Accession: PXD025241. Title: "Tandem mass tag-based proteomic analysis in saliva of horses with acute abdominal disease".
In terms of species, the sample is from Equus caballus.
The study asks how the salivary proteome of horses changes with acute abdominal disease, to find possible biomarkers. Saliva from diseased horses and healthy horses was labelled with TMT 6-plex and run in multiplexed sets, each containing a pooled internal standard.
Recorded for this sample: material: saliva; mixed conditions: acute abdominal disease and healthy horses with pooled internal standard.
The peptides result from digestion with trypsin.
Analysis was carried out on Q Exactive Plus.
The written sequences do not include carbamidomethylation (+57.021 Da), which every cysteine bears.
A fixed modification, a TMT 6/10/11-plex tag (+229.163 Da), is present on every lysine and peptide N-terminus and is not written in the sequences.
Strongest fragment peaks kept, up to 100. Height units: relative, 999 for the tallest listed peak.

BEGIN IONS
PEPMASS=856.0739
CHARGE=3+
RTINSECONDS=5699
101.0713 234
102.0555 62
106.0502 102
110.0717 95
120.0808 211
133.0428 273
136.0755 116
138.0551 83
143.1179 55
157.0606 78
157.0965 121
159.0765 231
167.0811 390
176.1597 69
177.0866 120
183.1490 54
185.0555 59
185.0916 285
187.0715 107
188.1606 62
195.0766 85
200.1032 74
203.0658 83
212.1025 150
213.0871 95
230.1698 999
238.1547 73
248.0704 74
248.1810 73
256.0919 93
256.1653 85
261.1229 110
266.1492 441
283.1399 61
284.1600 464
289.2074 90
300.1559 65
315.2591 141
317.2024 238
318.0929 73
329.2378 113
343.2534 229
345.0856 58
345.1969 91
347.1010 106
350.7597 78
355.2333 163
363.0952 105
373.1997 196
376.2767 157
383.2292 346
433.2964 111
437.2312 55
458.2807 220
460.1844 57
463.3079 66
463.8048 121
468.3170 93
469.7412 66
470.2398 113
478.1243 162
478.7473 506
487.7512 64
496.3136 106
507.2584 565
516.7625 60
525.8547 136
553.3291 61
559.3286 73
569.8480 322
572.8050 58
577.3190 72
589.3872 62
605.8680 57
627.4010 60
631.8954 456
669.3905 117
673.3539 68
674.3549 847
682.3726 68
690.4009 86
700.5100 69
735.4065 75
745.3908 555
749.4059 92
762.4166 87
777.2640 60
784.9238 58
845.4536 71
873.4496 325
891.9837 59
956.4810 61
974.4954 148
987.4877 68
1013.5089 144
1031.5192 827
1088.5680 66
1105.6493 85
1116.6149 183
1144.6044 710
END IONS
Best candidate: VETDAQTGLPSVVLGECSDDSAS, secure
Modified residues: only the fixed ones
Molecular formula: C102[13C]4H173N26[15N]O44S
Calculated mass: 2565.1955 Da
Intensity explained: 50%
Specificity: one end was not made by the enzyme
Order not shown by the fragments: P10-S21
Assigned peaks:
immonium Q 101.0713
immonium E 102.0555
y1 106.0502
immonium C(cam) 133.0428
y2-H2O 159.0765
y2 177.0866
cleaved tag 230.1698
int PSV-H2O 266.1492
int PSV 284.1600
int LGE 300.1559
int SDD 318.0929
b1 329.2378
int CSD-H2O 345.0856
int GEC 347.1010
int CSD 363.0952
int PSVV 383.2292
b2 458.2807
int LGEC 460.1844
int CSDD 478.1243
int PSVVL 496.3136
b3 559.3286
b4 674.3549
b5 745.3908
a6 845.4536
b6 873.4496
b7-H2O 956.4810
b7 974.4954
b8-H2O 1013.5089
b8 1031.5192
a9 1116.6149
b9 1144.6044